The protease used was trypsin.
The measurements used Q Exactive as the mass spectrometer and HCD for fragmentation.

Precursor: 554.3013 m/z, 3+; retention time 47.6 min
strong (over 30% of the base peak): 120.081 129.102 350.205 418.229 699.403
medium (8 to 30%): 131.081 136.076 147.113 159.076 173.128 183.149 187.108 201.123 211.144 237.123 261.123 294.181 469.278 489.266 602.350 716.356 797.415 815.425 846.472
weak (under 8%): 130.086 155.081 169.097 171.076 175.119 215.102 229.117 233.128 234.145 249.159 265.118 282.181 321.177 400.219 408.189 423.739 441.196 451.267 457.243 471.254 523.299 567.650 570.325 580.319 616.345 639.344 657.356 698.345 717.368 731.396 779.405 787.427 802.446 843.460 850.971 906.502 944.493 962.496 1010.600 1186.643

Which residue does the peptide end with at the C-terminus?
K (lysine).

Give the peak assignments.
mz,ion
147.113,y1
234.145,y2
321.177,y3
418.229,y4
489.266,y5
602.350,y6
699.403,y7
350.205,y7 2+
846.472,y8
423.739,y8 2+
1186.643,y12
787.427,y16 2+
159.076,b2
716.356,b8
815.425,b9
962.496,b10
129.102,y1-H2O
130.086,y1-NH3
400.219,y4-H2O
471.254,y5-H2O
457.243,b5-H2O
698.345,b8-H2O
797.415,b9-H2O
131.081,a2
155.081,internal GP
169.097,internal AP
183.149,internal PL-CO
187.108,internal SV
211.144,internal PL
282.181,internal PLA
120.081,Imm-F

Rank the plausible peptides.
SASTKGPSVFPLAPSSK
Confidence: very strong